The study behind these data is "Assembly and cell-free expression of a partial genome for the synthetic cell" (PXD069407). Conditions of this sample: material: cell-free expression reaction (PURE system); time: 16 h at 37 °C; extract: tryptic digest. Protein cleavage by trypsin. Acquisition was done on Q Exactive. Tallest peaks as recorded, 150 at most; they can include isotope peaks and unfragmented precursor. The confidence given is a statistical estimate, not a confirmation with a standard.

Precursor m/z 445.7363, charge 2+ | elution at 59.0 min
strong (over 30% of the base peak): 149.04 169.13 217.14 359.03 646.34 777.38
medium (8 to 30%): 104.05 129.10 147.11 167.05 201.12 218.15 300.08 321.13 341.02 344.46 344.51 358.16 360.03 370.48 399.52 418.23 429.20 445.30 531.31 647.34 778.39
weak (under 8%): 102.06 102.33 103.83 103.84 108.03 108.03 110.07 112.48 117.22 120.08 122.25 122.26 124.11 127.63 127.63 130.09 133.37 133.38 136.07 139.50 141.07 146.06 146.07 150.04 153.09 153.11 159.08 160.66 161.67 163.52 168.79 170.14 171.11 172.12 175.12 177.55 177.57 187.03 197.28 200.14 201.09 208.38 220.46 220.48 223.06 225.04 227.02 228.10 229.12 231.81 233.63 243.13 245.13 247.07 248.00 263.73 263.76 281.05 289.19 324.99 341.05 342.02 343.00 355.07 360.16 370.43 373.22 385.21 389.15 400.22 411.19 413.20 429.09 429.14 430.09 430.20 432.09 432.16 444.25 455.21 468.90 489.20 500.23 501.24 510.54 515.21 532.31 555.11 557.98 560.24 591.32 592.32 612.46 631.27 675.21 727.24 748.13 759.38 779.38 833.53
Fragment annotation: a2 (217.14), y6 (646.34), y7 (777.38), y5 (531.31), internal DLEA (429.20), y2 (218.15), y6 isotope (647.34), y1 (147.11), y1-H2O (129.10), internal DLE (358.16), y4 (418.23), M immonium (104.05), y7 isotope (778.39), y2-NH3 (201.12), y1-NH3 (130.09), b3 (360.16), E immonium (102.06), y4-H2O (400.22), y3 (289.19), y2-H2O (200.14), b2 (245.13), y5 isotope (532.31), internal DLEA isotope (430.20), internal LEAA (385.21), y7 2nd isotope (779.38)
What it could be:
  IMDLEAAK 0.99
Monoisotopic mass: 889.4579 Da; Precursor mass error: +0.2 ppm; Matched intensity: 32%; Cleavages seen: 7 of 7; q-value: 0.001; Order taken from the database: none